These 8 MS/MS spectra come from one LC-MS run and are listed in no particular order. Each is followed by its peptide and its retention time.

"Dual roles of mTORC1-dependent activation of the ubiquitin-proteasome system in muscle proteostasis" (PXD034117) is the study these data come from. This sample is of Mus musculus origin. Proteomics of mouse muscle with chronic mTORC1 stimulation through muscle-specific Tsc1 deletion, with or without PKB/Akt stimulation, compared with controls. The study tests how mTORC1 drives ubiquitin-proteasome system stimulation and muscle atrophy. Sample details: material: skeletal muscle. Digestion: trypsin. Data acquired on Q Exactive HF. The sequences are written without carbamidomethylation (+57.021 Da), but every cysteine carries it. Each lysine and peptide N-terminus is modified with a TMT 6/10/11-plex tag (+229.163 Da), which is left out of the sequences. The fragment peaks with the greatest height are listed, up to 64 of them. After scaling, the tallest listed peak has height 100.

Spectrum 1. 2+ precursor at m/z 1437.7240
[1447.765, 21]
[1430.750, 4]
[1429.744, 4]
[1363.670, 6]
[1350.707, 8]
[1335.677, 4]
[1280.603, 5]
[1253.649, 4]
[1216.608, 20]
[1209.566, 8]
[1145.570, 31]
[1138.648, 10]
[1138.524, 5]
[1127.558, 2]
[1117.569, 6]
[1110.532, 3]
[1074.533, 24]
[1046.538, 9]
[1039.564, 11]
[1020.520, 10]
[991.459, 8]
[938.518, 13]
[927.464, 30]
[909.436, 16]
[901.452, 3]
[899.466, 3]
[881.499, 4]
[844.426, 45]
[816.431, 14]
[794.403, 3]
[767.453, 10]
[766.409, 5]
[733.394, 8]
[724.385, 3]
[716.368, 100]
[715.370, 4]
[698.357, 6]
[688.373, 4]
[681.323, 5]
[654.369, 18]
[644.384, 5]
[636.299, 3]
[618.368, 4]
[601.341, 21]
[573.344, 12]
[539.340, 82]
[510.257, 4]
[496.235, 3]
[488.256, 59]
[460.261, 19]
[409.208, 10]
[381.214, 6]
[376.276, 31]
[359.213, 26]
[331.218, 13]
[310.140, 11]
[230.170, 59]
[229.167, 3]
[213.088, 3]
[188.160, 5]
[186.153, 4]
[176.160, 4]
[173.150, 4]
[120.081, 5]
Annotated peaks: y1 +K (376.28); y2 +Y (539.34); y3 +D (654.37); y4 +L (767.45); y5 +N (881.50); y6 +G (938.52); y7 +T (1039.56); y9 +DV (1253.65); y10 +P (1350.71); y11 +P (1447.77); y11++ (724.39); b1 +E (359.21); b2 +E (488.26); b3 +I (601.34); b4 +D (716.37); b5 +Q (844.43); b6 +M(+15.99) (991.46); b7 +F (1138.52); b8 +A (1209.57); b9 +A (1280.60); y11-H2O (1429.74); y11-NH3 (1430.75); b4-H2O (698.36); b6-CH4SO (927.46); b7-CH4SO (1074.53); b8-CH4SO (1145.57); b9-CH4SO (1216.61); b10-CH4SO (1363.67); a1 (331.22); a2 (460.26); a3 (573.34); a4 (688.37); a5 (816.43); a7 (1110.53); internal PD (213.09); internal PPD (310.14); internal PPDV (409.21); internal PPDVT (510.26); immonium F (120.08); tag ion (230.17)
Peptide candidates:
#1 EEIDQM(+15.99)FAAFPPDVTGNLDYK: very strong
tR = 80.9 min

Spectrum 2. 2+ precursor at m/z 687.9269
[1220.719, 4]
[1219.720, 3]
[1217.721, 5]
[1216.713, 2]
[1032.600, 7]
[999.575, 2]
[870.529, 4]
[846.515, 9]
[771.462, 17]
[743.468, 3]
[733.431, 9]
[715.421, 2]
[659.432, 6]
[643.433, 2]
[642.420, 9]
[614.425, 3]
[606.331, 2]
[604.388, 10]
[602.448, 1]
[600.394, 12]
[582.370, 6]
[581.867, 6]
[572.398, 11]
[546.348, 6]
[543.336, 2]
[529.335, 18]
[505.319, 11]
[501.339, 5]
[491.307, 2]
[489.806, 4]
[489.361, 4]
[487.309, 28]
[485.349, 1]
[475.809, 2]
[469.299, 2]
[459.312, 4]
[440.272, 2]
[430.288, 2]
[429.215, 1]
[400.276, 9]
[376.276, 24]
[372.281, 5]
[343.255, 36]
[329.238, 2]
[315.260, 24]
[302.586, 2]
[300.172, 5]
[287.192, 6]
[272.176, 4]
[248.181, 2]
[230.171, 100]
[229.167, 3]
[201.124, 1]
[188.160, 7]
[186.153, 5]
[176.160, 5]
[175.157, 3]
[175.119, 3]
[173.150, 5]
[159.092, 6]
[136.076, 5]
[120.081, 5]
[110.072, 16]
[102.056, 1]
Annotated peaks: y1 +K (376.28); y2 +E (505.32); y3 +V (604.39); y4 +E (733.43); y5 +L (846.52); y6 +W (1032.60); b1 +L (343.26); b2 +W (529.34); b3 +L (642.42); b4 +E (771.46); b5 +V (870.53); b6 +E (999.58); y2-H2O (487.31); y4-H2O (715.42); a1 (315.26); a2 (501.34); a3 (614.43); a4 (743.47); internal WL-CO (272.18); internal WL (300.17); internal WLE (429.22); immonium E (102.06); immonium W (159.09); tag ion (230.17)
Peptide candidates:
#1 LWLEVEK: very strong
tR = 70.1 min

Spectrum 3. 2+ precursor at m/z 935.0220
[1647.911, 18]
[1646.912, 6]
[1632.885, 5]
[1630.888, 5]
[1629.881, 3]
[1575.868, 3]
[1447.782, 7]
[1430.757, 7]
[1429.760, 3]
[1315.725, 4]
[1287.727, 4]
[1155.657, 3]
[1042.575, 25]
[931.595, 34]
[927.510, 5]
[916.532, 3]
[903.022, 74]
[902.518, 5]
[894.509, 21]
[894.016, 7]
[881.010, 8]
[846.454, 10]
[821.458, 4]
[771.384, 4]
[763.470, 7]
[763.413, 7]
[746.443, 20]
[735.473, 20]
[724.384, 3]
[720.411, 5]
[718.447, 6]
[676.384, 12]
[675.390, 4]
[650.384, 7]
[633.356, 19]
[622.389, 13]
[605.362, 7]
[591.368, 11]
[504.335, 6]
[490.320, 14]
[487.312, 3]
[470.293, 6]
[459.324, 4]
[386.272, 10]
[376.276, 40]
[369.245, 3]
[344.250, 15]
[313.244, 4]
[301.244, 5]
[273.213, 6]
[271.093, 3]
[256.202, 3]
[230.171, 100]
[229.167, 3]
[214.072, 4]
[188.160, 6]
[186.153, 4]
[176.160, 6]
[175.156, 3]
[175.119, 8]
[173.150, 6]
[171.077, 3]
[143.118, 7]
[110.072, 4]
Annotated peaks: y1 +K (376.28); y2 +N (490.32); y4 +GE (676.38); y5 +S (763.41); b1 +R (386.27); b3 +TY (650.38); b4 +I (763.47); y6-CH4SO (846.45); y8-CH4SO (1042.58); y9-CH4SO (1155.66); b2-NH3 (470.29); b3-NH3 (633.36); b4-NH3 (746.44); b10-CH4SO (1315.73); b11-CH4SO (1429.76); a2 (459.32); a3 (622.39); a4 (735.47); precursor-CH4SO++ (903.02); tag ion (230.17)
Peptide candidates:
#1 RTYIPVM(+15.99)SGENK: very strong
tR = 33.0 min

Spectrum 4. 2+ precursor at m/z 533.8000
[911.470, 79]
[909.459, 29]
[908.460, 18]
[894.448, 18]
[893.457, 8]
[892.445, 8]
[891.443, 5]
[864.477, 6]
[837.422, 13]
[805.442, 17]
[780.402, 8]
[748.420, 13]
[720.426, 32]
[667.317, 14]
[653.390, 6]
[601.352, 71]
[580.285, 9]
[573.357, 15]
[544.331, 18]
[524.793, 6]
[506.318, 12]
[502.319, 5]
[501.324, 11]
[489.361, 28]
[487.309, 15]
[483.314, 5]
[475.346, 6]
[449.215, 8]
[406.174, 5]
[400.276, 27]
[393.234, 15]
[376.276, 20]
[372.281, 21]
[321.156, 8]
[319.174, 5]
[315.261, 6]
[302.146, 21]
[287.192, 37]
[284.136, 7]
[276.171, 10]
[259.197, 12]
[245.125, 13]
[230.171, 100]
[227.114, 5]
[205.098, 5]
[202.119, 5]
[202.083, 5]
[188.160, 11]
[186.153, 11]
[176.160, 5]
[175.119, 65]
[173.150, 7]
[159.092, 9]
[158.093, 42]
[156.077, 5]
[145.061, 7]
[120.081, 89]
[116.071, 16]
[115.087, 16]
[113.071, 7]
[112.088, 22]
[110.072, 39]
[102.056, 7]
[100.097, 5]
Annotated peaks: y1 +R (175.12); y3 +GS (319.17); y6 +GGF (580.29); y7 +S (667.32); y8 +L (780.40); b1 +G (287.19); b2 +L (400.28); b3 +S (487.31); b4 +G (544.33); b5 +G (601.35); b6 +F (748.42); b7 +G (805.44); y1-NH3 (158.09); y2-NH3 (245.13); y3-NH3 (302.15); y4-NH3 (449.22); a1 (259.20); a2 (372.28); a5 (573.36); a6 (720.43); precursor-H2O++ (524.79); internal SG (145.06); internal SGG (202.08); internal GF (205.10); immonium R-NH3 (112.09); immonium F (120.08); tag ion (230.17)
Peptide candidates:
#1 GLSGGFGSR: very strong
tR = 29.9 min

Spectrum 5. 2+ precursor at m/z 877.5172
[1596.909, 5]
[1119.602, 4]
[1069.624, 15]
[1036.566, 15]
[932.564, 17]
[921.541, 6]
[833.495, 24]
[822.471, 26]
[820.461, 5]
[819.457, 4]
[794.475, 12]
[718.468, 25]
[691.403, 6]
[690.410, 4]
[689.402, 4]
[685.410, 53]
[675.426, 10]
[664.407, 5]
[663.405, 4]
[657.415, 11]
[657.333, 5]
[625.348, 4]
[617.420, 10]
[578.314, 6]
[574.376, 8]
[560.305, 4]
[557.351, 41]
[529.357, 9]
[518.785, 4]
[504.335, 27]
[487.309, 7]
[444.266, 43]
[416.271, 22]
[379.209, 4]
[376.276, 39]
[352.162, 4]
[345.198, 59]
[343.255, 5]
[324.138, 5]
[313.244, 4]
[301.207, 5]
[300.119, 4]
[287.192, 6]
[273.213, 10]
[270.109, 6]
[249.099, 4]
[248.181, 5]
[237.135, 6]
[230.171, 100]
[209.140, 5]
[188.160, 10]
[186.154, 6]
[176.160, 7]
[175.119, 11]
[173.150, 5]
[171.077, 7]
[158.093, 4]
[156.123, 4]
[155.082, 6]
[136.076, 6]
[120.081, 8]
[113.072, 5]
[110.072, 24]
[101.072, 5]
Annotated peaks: y1 +K (376.28); y2 +Q (504.34); y3 +I (617.42); y4 +T (718.47); y5 +D (833.50); y6 +V (932.56); y7 +H (1069.62); b1 +D (345.20); b2 +V (444.27); b3 +L (557.35); b4 +Q (685.41); b5 +H (822.47); b6 +V (921.54); b7 +D (1036.57); b7++ (518.79); y2-NH3 (487.31); b8-H2O (1119.60); b8-H2O++ (560.31); a2 (416.27); a3 (529.36); a4 (657.42); a5 (794.48); internal HV-CO (209.14); internal HV (237.14); internal HVD (352.16); internal LQH (379.21); immonium Q (101.07); immonium H (110.07); tag ion (230.17)
Peptide candidates:
#1 DVLQHVDTIQK: very strong
tR = 47.2 min

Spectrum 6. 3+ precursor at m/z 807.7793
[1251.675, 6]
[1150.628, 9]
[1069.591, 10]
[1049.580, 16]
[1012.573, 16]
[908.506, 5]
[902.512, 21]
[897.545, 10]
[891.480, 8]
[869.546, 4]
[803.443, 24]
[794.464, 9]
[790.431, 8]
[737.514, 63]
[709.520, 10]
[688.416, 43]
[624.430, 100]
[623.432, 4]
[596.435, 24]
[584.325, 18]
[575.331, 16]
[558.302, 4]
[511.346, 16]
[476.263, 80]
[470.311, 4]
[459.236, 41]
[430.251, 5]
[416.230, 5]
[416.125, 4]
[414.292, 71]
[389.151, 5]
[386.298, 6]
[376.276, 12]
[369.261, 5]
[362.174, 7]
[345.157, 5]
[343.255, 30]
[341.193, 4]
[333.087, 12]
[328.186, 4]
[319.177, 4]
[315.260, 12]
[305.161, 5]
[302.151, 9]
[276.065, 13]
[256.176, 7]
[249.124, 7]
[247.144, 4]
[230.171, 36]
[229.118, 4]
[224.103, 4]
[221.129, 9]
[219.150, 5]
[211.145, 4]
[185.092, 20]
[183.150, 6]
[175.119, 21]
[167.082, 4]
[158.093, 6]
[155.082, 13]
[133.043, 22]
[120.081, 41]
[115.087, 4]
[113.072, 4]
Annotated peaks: y1 +R (175.12); y4 +PGF (476.26); y5 +V (575.33); y6 +L (688.42); y7 +D (803.44); y8 +V (902.51); y9 +F (1049.58); y10 +T (1150.63); y11 +T (1251.68); b1 +L (343.26); b2 +A (414.29); b3 +P (511.35); b4 +I (624.43); b5 +L (737.51); b6 +C (897.55); b7 +D (1012.57); b8 +G (1069.59); y1-NH3 (158.09); y2-NH3 (305.16); y4-NH3 (459.24); y5-NH3 (558.30); a1 (315.26); a2 (386.30); a4 (596.44); a5 (709.52); a6 (869.55); internal PG (155.08); internal PI-CO (183.15); internal PI (211.15); internal FV-CO (219.15); internal TF-CO (221.13); internal DL (229.12); internal FV (247.14); internal TF (249.12); internal CD (276.07); internal PGF (302.15); internal VDL (328.19); internal CDG (333.09); internal FVD (362.17); internal LCD (389.15); immonium F (120.08); immonium C(cam) (133.04); tag ion (230.17)
Peptide candidates:
#1 LAPILCDGTTTFVDLVPGFR: very strong
tR = 94.9 min

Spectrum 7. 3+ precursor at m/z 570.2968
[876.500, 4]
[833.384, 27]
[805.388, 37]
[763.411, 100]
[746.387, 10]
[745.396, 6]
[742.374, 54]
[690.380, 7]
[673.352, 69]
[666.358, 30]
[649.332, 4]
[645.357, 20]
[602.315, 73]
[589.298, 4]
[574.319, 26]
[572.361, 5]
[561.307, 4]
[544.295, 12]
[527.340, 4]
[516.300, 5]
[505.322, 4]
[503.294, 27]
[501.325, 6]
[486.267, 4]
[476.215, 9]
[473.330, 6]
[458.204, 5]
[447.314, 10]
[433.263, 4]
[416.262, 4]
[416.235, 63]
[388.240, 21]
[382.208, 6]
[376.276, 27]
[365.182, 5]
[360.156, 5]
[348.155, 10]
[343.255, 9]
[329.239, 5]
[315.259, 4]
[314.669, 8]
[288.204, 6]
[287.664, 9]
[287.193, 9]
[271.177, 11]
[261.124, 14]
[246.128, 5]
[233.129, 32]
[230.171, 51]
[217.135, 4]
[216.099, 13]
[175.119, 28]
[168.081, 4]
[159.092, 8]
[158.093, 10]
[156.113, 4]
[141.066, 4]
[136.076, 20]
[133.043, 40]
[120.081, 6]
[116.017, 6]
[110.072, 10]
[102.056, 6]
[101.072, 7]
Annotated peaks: y1 +R (175.12); y2 +L (288.20); y3 +Q (416.26); y4 +S (503.29); y5 +Y (666.36); y6 +P (763.41); y6++ (382.21); y7 +I (876.50); b1 +G (287.19); b2 +E (416.24); b3 +W (602.32); b4 +A (673.35); b5 +C (833.38); y1-NH3 (158.09); y2-NH3 (271.18); y4-NH3 (486.27); y5-NH3 (649.33); y6-H2O (745.40); y6-NH3 (746.39); a2 (388.24); a3 (574.32); a4 (645.36); a5 (805.39); internal SQ (216.10); internal PY-CO (233.13); internal PY (261.12); internal PYS (348.16); internal PYSQ (476.22); internal PYSQL (589.30); immonium Q (101.07); immonium E (102.06); immonium C(cam) (133.04); immonium Y (136.08); immonium W (159.09); tag ion (230.17)
Peptide candidates:
#1 GEWACIPYSQLR: very strong
tR = 63.0 min

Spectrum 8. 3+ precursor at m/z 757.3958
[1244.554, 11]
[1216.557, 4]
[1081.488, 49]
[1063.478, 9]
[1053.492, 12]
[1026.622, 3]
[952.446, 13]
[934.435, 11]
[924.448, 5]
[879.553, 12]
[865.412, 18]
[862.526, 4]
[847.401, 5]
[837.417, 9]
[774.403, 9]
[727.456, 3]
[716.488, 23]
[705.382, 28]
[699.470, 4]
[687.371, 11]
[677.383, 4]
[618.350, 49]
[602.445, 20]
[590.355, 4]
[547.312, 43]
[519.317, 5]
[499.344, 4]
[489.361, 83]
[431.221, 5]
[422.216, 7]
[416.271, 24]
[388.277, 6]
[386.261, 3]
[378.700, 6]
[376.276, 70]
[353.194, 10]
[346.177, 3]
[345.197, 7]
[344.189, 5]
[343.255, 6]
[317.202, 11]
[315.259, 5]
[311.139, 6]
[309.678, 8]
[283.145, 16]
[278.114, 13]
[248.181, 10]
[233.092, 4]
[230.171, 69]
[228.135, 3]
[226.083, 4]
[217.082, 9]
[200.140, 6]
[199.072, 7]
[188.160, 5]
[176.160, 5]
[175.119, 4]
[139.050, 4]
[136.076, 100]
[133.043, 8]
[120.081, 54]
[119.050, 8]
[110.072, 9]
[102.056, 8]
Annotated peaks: y1 +K (376.28); y2 +L (489.36); y3 +I (602.45); y4 +N (716.49); y5 +Y (879.55); y6 +F (1026.62); b1 +S (317.20); b2 +V (416.27); b3 +M (547.31); b4 +A (618.35); b5 +S (705.38); b6 +C (865.41); b7 +S (952.45); b8 +E (1081.49); b9 +Y (1244.55); y5-NH3 (862.53); b5-H2O (687.37); b6-H2O (847.40); b7-H2O (934.44); b8-H2O (1063.48); a2 (388.28); a3 (519.32); a4 (590.36); a5 (677.38); a6 (837.42); a7 (924.45); a8 (1053.49); a9 (1216.56); internal SE-H2O (199.07); internal NI-CO (200.14); internal SE (217.08); internal NI (228.14); internal YN (278.11); internal YF-CO (283.15); internal YF (311.14); immonium E (102.06); immonium F (120.08); immonium C(cam) (133.04); immonium Y (136.08); tag ion (230.17)
Peptide candidates:
#1 SVMASCSEYFYNILK: very strong
tR = 80.8 min